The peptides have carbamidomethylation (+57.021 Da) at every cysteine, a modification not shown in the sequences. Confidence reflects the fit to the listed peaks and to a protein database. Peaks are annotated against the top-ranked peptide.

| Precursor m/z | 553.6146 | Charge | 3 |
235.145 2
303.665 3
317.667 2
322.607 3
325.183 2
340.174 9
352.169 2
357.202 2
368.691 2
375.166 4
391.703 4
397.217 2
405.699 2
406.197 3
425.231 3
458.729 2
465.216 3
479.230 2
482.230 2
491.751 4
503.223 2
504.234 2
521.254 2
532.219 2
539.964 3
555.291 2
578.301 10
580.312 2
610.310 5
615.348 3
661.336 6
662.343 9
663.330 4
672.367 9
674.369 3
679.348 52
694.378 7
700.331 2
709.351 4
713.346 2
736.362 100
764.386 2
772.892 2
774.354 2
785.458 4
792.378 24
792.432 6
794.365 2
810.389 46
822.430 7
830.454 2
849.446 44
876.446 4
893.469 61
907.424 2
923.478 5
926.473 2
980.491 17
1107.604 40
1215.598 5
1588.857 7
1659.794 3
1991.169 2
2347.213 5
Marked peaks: [(736.362, "y7"), (368.691, "y7++"), (849.446, "y8 +L"), (425.231, "y8++"), (772.892, "y14++"), (465.216, "b5"), (578.301, "b6 +L"), (679.348, "b7 +T"), (340.174, "b7++"), (810.389, "b8 +M"), (405.699, "b8++"), (923.478, "b9 +L"), (980.491, "b10 +G"), (713.346, "b14++"), (672.367, "y7-CH4SO"), (482.230, "y9-NH3++"), (764.386, "y14-NH3++"), (661.336, "b7-H2O"), (792.378, "b8-H2O"), (375.166, "int M(ox)QV")]
Candidates, best first:
1. GGHVNLTMLGAM(ox)QVSK [near certain]
Calculated mass: 1657.8280 Da
Error: -3.6 ppm
Bond coverage: 8 of 15
Species: Mus musculus
Precursor neutral mass: 1657.822 Da
Stretches of unproven order: H3-N5, A11-V14, S15-K16

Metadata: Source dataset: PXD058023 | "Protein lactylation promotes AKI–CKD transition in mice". The biological source of the sample is Mus musculus. Conditions of this sample: material: kidney. Proteolysis was carried out with trypsin. Data acquired on timsTOF Pro. Fragments with a clear isotope pattern were recalculated as singly charged ions.